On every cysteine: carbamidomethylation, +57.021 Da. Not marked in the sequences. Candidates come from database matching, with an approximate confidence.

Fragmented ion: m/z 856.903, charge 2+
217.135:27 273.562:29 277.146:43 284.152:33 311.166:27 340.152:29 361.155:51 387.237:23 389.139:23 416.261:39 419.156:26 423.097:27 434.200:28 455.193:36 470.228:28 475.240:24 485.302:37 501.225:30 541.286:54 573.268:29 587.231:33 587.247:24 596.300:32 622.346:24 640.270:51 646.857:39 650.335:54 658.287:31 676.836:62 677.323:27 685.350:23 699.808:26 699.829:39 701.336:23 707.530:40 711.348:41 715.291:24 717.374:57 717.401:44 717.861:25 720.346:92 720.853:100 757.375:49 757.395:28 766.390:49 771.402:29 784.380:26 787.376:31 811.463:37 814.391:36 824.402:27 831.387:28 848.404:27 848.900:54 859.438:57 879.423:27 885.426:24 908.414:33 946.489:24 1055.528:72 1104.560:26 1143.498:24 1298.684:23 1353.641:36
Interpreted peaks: y5 (685.350), y6 (814.391), y7 (885.426), y9 (1055.528), y12^2+ (676.836), y13^2+ (720.346), b3 (361.155), b5 (587.247), b6 (658.287), b7 (715.291), y13-H2O^2+ (711.348), b6-H2O (640.270), precursor-NH3^2+ (848.404), y13^2+ 13C (720.853), precursor-NH3^2+ 13C (848.900)
Likeliest peptide: ICSPEAGLAEYLFDK
Assignment confidence: 99%
PTMs: only the fixed ones
Chemical formula: C77H117N17O25S
Explained intensity: 31%
Bonds covered: 8 of 14
Neutral mass: 1711.791 Da
Order not shown by the fragments: I1-C2, P4-E5, Y11-K15

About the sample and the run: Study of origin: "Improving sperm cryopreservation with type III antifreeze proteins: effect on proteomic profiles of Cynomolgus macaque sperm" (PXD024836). Experimental condition: organism: Macaca fascicularis; material: sperm. The protease here was trypsin. Recorded on timsTOF Pro.